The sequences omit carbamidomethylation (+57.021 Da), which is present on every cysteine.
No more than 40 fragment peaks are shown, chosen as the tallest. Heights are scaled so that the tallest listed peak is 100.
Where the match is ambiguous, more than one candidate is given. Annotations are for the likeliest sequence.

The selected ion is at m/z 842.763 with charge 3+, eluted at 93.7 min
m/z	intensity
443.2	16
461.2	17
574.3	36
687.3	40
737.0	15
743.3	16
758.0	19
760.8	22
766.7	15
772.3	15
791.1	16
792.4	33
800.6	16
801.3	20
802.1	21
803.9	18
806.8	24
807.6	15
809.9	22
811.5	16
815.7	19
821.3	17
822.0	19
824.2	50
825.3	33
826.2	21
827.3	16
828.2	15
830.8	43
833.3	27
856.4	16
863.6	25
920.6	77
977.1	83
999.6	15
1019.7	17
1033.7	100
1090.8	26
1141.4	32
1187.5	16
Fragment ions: 443.2 y4-H2O; 461.2 y4; 574.3 y5; 687.3 y6; 800.6 y7; 806.8 b16(2+); 920.6 b18(2+); 977.1 b19(2+); 1033.7 b20(2+); 1090.8 b21(2+); 1141.4 b22(2+); 1187.5 y11
Candidate: IDSHLACAVAGIMSDANILINTAR
Chance of being right: 0.90
Formula: C106H180N32O35S2; Calculated mass: 2525.2730 Da; Intensity explained: 45%; Cleavages seen: 8 of 23; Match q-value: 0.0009

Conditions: Protein cleavage by trypsin. Fragmented by CID. Fragment masses are of low resolution, good to about 0.5 m/z.